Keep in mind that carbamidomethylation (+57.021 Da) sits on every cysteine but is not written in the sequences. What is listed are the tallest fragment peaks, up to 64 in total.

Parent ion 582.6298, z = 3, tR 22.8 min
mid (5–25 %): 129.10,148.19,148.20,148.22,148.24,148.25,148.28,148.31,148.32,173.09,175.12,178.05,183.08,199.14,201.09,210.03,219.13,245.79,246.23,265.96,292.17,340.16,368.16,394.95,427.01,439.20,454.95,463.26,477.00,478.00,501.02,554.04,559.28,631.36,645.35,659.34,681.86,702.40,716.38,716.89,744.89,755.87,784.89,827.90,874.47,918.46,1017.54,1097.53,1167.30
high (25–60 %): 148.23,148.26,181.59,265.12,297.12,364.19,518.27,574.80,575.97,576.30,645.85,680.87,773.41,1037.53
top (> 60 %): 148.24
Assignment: EAGGAAGSKVSEALGQGTR
Posterior probability: 0.99
Modifications: none | Molecular formula: C70H120N24O28 | Calculated monoisotopic mass: 1744.8704 Da | Matched intensity: 29% | Bond coverage: 11 of 18 | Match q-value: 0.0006 | Taxon: Homo sapiens
Explained peaks: 518.27 [y5] | 773.41 [y17(2+)] | 680.87 [y14(2+)] | 645.85 [y13(2+) 13C] | 297.12 [b4-H2O] | 645.35 [y13(2+)] | 368.16 [b5-H2O] | 631.36 [y6] | 716.89 [y15(2+) 13C] | 744.89 [y16(2+)] | 918.46 [y9] | 1097.53 [b13-H2O] | 1017.54 [y10] | 439.20 [b6-H2O] | 183.08 [b2-H2O] | 173.09 [a2] | 716.38 [y15(2+)] | 175.12 [y1] | 702.40 [y7] | 201.09 [b2]

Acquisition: Digestion: trypsin. What were the spectra measured on? Orbitrap Eclipse.